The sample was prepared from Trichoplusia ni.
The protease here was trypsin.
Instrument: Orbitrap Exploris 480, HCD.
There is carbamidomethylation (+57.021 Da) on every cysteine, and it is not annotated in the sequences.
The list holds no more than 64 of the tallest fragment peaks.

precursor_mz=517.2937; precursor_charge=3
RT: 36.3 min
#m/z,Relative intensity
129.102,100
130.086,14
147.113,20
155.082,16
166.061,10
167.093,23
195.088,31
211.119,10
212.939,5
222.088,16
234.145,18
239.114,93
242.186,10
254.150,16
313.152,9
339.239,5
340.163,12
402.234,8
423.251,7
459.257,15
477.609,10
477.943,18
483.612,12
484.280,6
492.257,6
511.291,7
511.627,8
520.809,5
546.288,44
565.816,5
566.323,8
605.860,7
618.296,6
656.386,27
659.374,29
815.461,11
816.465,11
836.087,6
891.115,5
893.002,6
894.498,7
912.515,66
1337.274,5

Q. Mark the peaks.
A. 147.113 is y1 +K, 234.145 is y2 +S, 402.234 is y4 +PA, 459.257 is y5 +G, 546.288 is y6 +S, 659.374 is y7 +I, 815.461 is y9 +GV, 912.515 is y10 +P, 520.809 is y11++ +K, 605.860 is y13++ +GL, 656.386 is y14++ +T, 483.612 is y15+++ +H, 239.114 is b2 +TH, 340.163 is b3 +T, 129.102 is y1-H2O, 130.086 is y1-NH3, 894.498 is y10-H2O, 492.257 is b5-H2O, 565.816 is b12-H2O++, 211.119 is a2, 511.291 is p-H2O+++, 155.082 is PG internal, 242.186 is LK internal, 254.150 is PGV internal, 313.152 is SGPA internal, 339.239 is LKP internal, 511.627 is p-H2O+++ 13C, 816.465 is y9 13C

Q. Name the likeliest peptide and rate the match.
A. THTGLKPGVISGPASK (very strong)